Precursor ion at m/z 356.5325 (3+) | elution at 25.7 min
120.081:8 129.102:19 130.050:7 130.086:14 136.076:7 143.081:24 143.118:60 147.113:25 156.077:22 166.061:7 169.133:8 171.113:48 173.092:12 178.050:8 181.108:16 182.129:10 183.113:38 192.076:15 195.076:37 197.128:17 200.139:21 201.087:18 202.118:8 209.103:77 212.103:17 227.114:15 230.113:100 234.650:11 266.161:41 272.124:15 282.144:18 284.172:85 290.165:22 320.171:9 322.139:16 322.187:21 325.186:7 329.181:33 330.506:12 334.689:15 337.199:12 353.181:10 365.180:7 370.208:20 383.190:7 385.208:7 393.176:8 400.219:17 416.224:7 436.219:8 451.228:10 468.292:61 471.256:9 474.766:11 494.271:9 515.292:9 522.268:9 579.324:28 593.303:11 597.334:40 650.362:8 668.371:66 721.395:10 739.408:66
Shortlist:
* TQVAAEIAHK, 99%
PTMs: none
Calculated monoisotopic mass: 1066.5771 Da
Matched intensity: 75%
Backbone bonds with an ion: 7 of 9
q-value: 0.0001
Measured neutral mass: 1066.576 Da
Residues whose order the peaks leave open: T1-Q2, I7-A8
Fragment annotation: 129.102 is y1-H2O+, 130.086 is y1-NH3+, 143.081 is int. AA, 143.118 is int. VA-CO, 147.113 is y1+, 171.113 is int. VA, 173.092 is int. AE-CO, 181.108 is int. AH-CO, 201.087 is int. AE, 202.118 is a2+, 209.103 is int. AH, 212.103 is b2-H2O+, 230.113 is b2+, 234.650 is y4++, 266.161 is y2-H2O+, 272.124 is int. AAE, 284.172 is y2+, 290.165 is y5-H2O++, 322.187 is int. IAH, 329.181 is b3+, 334.689 is y6++, 337.199 is y3-H2O+, 370.208 is y7++, 383.190 is b4-NH3+, 385.208 is int. AAEI, 400.219 is b4+, 451.228 is int. EIAH, 468.292 is y4+, 471.256 is b5+, 474.766 is y9-H2O++, 579.324 is y5-H2O+, 597.334 is y5+, 650.362 is y6-H2O+, 668.371 is y6+, 721.395 is y7-H2O+, 739.408 is y7+

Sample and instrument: Origin (species): Marchantia polymorpha. Proteolysis: trypsin. Instrument: Orbitrap Exploris 480 (fragmentation by HCD).